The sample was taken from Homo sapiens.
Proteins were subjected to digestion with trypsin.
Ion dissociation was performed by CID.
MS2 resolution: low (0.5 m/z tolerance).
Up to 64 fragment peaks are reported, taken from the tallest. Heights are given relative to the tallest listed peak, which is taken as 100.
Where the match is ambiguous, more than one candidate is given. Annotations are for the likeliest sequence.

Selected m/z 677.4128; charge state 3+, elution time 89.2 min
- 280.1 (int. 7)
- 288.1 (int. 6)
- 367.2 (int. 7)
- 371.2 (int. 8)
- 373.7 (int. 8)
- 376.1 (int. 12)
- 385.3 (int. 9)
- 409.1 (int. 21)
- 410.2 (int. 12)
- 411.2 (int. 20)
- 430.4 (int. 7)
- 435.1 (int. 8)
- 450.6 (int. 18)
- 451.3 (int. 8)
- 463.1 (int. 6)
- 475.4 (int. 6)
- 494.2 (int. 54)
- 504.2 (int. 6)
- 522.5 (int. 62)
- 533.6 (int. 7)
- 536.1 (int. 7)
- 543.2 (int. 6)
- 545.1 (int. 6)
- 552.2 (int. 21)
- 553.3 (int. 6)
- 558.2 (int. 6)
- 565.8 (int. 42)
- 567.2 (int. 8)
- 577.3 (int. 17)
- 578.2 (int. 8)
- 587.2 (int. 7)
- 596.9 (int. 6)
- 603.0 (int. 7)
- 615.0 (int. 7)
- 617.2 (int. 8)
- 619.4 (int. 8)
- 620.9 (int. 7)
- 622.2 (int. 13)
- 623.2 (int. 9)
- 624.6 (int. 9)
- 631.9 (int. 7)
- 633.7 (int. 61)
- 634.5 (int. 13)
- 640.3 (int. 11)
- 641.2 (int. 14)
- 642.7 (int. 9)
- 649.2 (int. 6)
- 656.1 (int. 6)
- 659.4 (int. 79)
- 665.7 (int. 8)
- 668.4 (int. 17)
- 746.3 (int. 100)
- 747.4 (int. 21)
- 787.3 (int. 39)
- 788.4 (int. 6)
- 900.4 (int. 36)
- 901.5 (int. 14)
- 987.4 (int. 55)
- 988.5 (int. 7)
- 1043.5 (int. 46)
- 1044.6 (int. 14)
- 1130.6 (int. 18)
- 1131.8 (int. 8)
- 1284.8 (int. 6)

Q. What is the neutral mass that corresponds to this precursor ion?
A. Using (m/z − 1.00728) × 3, the mass is 2029.217 Da.

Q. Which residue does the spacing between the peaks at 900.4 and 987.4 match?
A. A difference of 87.0 is observed; it matches serine (S), residue mass 87.0.

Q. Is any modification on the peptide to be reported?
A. Yes. To report: a TMT 6/10/11-plex tag on the N-terminus.

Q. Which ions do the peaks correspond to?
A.
ion	m/z
y2 +LR	288.1
y3 +F	435.1
y4 +T	536.1
y5 +I	649.2
y6 +P	746.3
y6++	373.7
y9 +PSI	1043.5
y9++	522.5
y10 +S	1130.6
y10++	565.8
b3 +[TMT6plex]-PLL	553.3
b4 +S	640.3
b5 +F	787.3
b6 +I	900.4
b6++	450.6
b7 +S	987.4
b7++	494.2
b10 +PSI	1284.8
b10++	642.7
b9-H2O++	577.3
b10-H2O++	633.7
y11++ or b4-H2O	622.2
y6 13C	747.4
b5 13C	788.4
b6 13C	901.5
b7 13C	988.5
y9 13C	1044.6
y10 13C	1131.8

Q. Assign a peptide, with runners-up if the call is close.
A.
#1 [TMT6plex]-PLLSFISPSIPITFLR	0.99